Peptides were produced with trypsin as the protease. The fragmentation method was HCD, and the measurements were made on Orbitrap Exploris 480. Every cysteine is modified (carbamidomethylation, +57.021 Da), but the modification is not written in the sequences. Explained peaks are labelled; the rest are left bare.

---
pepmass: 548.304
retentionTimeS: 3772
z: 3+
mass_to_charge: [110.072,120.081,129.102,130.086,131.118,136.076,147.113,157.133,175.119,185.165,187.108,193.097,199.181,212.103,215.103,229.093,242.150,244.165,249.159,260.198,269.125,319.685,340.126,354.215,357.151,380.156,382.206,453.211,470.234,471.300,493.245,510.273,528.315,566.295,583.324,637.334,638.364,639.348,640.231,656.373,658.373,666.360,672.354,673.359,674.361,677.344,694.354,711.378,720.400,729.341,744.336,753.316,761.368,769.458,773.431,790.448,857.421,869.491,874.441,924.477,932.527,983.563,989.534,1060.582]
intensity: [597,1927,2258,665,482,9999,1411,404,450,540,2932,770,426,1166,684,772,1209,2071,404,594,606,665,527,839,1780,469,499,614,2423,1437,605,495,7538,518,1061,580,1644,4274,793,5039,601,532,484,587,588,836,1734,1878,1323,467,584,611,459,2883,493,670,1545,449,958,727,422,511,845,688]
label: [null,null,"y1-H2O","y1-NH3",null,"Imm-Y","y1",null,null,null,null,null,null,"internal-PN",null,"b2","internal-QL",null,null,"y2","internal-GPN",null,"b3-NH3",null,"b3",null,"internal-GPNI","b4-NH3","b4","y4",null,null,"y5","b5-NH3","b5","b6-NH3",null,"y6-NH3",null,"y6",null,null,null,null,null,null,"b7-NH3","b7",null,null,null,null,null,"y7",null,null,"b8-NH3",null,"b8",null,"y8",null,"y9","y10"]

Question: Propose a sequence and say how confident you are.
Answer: NNQLIAGYLQGPNIK
Conf.: high

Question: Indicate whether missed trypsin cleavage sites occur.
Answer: None.

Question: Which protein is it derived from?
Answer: Interleukin-1 receptor antagonist protein (Il1rn, P25085), residues 53 to 67.

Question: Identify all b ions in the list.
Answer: b2, b3, b4, b5, b7 and b8.